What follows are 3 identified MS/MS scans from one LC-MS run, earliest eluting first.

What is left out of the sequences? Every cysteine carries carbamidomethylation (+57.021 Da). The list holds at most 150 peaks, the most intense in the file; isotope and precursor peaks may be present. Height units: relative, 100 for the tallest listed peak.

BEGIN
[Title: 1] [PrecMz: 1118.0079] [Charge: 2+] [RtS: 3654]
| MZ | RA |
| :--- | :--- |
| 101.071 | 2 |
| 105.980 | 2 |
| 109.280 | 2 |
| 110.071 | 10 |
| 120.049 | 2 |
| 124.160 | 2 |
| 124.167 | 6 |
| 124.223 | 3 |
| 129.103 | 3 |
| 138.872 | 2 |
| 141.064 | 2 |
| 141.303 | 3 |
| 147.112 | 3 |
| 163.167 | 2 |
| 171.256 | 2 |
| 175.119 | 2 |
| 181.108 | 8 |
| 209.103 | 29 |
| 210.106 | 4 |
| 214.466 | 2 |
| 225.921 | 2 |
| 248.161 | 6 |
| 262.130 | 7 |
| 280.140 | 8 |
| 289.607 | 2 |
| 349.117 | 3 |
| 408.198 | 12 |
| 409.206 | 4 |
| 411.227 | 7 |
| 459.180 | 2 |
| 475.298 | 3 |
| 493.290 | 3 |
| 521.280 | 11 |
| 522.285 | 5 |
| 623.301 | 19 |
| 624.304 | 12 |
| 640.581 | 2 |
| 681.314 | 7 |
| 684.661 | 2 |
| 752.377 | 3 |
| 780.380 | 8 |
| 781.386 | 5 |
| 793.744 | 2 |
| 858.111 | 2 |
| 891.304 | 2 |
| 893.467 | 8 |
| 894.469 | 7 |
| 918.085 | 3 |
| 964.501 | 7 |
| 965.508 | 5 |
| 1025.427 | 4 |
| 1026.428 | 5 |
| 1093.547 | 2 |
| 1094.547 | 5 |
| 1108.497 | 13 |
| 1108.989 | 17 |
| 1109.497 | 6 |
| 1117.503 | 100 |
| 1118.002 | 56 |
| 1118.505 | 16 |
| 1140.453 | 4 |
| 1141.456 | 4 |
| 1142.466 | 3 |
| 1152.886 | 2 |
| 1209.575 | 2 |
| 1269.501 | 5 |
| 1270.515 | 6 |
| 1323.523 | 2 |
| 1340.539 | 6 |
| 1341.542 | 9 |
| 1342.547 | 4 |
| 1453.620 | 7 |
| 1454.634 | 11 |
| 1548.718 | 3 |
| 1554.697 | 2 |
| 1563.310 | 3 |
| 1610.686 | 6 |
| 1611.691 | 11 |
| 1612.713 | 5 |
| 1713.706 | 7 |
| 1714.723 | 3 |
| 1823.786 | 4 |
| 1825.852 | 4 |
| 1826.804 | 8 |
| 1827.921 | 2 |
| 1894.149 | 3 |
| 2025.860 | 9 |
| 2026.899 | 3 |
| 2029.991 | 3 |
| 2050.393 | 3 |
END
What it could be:
#1 HAAQLCVLAEDCNQPDYTK isolated at M+2 - 99%
From protein: 40S ribosomal protein S12 (AXG93_1713s1080, A0A176VQY8)
Protein positions: 60-78
Organism: Marchantia polymorpha
Fragment annotation: 147.112 [y1]; 248.161 [y2]; 411.227 [y3]; 623.301 [y5]; 1025.427 [y8]; 1140.453 [y9]; 1269.501 [y10]; 1340.539 [y11]; 1453.620 [y12]; 209.103 [b2]; 280.140 [b3]; 408.198 [b4]; 521.280 [b5]; 681.314 [b6]; 780.380 [b7]; 893.467 [b8]; 964.501 [b9]; 1093.547 [b10]; 1610.686 [b14]; 129.103 [y1-H2O]; 1323.523 [y11-NH3]; 262.130 [b3-H2O]; 181.108 [a2]; 493.290 [a5]; 1108.497 [prec-NH3++]; 101.071 [Q immonium]; 110.071 [H immonium]; 210.106 [b2 iso1]; 522.285 [b5 iso1]; 624.304 [y5 iso1]; 781.386 [b7 iso1]; 894.469 [b8 iso1]; 965.508 [b9 iso1]; 1026.428 [y8 iso1]; 1094.547 [b10 iso1]; 1141.456 [y9 iso1]; 1142.466 [y9 iso2]; 1270.515 [y10 iso1]; 1341.542 [y11 iso1]; 1342.547 [y11 iso2]; 1454.634 [y12 iso1]; 1611.691 [b14 iso1]

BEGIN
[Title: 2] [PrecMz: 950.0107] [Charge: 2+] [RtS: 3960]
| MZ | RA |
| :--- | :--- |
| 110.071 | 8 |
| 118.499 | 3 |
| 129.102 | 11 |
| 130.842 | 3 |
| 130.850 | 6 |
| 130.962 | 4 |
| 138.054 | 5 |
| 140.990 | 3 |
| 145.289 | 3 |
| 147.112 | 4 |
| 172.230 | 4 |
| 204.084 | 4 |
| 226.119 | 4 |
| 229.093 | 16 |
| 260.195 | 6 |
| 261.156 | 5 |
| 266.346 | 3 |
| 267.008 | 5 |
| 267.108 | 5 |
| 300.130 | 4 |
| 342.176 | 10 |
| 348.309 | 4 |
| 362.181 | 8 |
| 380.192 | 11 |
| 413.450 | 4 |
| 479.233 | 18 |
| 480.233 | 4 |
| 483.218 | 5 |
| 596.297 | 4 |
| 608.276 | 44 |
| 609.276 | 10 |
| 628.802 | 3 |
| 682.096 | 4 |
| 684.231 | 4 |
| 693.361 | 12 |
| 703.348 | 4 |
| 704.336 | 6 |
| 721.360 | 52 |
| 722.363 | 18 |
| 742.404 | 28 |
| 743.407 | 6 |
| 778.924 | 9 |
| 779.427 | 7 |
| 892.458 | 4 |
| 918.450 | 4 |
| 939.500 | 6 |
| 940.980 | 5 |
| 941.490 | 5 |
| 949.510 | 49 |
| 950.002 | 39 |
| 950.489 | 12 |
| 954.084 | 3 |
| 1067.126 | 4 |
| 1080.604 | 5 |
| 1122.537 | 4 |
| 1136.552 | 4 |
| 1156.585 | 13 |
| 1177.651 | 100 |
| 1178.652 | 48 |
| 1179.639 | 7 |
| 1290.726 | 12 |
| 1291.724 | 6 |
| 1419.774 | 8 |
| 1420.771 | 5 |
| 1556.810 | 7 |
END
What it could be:
#1 NNIHELPPLQPQQELK isolated at M+1 - 99%
Fragment annotation: 147.112 [y1]; 260.195 [y2]; 742.404 [y6]; 1080.604 [y9]; 1177.651 [y10]; 1290.726 [y11]; 1419.774 [y12]; 778.924 [y13++]; 229.093 [b2]; 342.176 [b3]; 479.233 [b4]; 608.276 [b5]; 721.360 [b6]; 129.102 [y1-H2O]; 703.348 [b6-H2O]; 704.336 [b6-NH3]; 693.361 [a6]; 940.980 [prec-NH3++]; 949.510 [prec++]; 226.119 [internal QP]; 267.108 [internal HE]; 362.181 [internal IHE-H2O]; 380.192 [internal IHE]; 483.218 [internal PQQE]; 596.297 [internal PQQEL]; 110.071 [H immonium]; 480.233 [b4 iso1]; 609.276 [b5 iso1]; 722.363 [b6 iso1]; 743.407 [y6 iso1]; 779.427 [y13++ iso1]; 1178.652 [y10 iso1]; 1291.724 [y11 iso1]; 1420.771 [y12 iso1]

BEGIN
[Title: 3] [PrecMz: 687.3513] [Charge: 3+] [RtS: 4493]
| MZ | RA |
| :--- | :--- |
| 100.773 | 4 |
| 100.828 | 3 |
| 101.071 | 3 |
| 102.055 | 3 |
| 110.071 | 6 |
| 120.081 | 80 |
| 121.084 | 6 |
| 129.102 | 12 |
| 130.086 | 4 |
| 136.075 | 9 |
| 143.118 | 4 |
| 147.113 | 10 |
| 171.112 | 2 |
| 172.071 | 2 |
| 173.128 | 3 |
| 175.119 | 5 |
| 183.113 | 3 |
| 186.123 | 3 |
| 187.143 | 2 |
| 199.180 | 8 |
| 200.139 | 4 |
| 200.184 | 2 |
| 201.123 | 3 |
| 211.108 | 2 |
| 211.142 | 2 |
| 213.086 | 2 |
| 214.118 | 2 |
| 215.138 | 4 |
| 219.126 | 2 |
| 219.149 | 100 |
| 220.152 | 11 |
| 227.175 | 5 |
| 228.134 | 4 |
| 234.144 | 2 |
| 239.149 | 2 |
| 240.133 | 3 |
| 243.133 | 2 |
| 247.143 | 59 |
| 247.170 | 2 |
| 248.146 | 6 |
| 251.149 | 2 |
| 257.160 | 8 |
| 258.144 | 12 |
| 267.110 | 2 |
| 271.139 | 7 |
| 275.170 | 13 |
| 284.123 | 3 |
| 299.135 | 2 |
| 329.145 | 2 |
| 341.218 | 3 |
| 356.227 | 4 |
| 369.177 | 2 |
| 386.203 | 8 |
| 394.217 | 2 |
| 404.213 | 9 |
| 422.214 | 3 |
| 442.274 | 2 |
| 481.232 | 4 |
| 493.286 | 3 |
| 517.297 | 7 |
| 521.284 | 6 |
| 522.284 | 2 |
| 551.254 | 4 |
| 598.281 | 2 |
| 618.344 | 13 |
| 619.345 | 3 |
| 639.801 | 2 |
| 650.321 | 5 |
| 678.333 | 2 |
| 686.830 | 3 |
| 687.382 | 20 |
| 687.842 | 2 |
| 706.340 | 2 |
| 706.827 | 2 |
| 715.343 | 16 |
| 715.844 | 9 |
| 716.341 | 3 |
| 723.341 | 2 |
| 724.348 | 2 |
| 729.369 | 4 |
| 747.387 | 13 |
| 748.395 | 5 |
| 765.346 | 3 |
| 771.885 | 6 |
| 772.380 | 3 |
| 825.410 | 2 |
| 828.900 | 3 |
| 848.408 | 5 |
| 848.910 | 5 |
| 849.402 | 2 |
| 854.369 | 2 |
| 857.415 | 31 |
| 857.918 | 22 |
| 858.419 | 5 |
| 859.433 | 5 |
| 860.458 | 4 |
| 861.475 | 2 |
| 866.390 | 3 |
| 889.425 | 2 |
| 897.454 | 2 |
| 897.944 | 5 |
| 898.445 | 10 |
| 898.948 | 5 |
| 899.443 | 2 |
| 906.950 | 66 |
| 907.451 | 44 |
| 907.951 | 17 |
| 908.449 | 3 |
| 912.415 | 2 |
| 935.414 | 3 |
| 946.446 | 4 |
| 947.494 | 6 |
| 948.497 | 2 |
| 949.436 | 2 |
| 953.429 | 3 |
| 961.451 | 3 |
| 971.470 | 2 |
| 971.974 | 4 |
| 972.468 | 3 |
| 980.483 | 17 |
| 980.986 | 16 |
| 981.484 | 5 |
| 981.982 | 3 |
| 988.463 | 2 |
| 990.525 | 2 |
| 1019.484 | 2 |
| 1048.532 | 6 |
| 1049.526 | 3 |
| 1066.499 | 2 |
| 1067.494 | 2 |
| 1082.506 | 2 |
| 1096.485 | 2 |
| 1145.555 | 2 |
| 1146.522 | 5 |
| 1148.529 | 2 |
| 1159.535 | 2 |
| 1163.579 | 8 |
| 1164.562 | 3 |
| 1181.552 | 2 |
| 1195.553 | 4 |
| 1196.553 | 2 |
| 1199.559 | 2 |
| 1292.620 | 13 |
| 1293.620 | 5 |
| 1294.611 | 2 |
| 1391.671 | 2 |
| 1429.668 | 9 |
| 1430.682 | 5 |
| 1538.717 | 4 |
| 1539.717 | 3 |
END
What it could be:
#1 VFVGNLHEDTSIETLEQK isolated at M+1 - 99%
Fragment annotation: 147.113 [y1]; 275.170 [y2]; 404.213 [y3]; 517.297 [y4]; 618.344 [y5]; 747.387 [y6]; 947.494 [y8]; 1163.579 [y10]; 1292.620 [y11]; 1429.668 [y12]; 715.343 [y12++]; 828.900 [y14++]; 857.415 [y15++]; 906.950 [y16++]; 980.483 [y17++]; 247.143 [b2]; 1199.559 [b11]; 129.102 [y1-H2O]; 130.086 [y1-NH3]; 257.160 [y2-H2O]; 258.144 [y2-NH3]; 386.203 [y3-H2O]; 729.369 [y6-H2O]; 1145.555 [y10-H2O]; 706.340 [y12-H2O++]; 706.827 [y12-NH3++]; 848.408 [y15-H2O++]; 897.944 [y16-H2O++]; 898.445 [y16-NH3++]; 971.470 [y17-H2O++]; 971.974 [y17-NH3++]; 1181.552 [b11-H2O]; 219.149 [a2]; 172.071 [internal GN]; 173.128 [internal SI-CO]; 183.113 [internal SI-H2O]; 187.143 [internal TL-CO]; 200.139 [internal NL-CO]; 201.123 [internal SI]; 215.138 [internal TL]; 228.134 [internal NL]; 243.133 [internal IE]; 251.149 [internal LH]; 267.110 [internal HE]; 271.139 [internal VGN]; 422.214 [internal GNLH]; 101.071 [Q immonium]; 102.055 [E immonium]; 110.071 [H immonium]; 120.081 [F immonium]; 121.084 [F immonium iso1]; 220.152 [a2 iso1]; 248.146 [b2 iso1]; 619.345 [y5 iso1]; 715.844 [y12++ iso1]; 716.341 [y12++ iso2]; 748.395 [y6 iso1]; 848.910 [y15-H2O++ iso1]; 857.918 [y15++ iso1]; 858.419 [y15++ iso2]; 898.948 [y16-NH3++ iso1]; 899.443 [y16-NH3++ iso2]; 907.451 [y16++ iso1]; 907.951 [y16++ iso2]; 908.449 [y16++ iso3]; 948.497 [y8 iso1]; 972.468 [y17-NH3++ iso1]; 980.986 [y17++ iso1]; 981.484 [y17++ iso2]; 981.982 [y17++ iso3]; 1293.620 [y11 iso1]; 1430.682 [y12 iso1]

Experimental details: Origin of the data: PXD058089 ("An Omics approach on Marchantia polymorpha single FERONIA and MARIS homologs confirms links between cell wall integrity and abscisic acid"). Species of origin: Marchantia polymorpha. Recorded for this sample: run type: fraction series; material: thallus with rhizoids; pooled conditions: Tak-1, Tak-2, Mpfer-1, Mpmri-1; extract: strong cation exchange fractionation; fraction: SCX fraction 8. Peptides were generated by digestion with trypsin. Precursors were fragmented using HCD; instrument: Q Exactive Plus.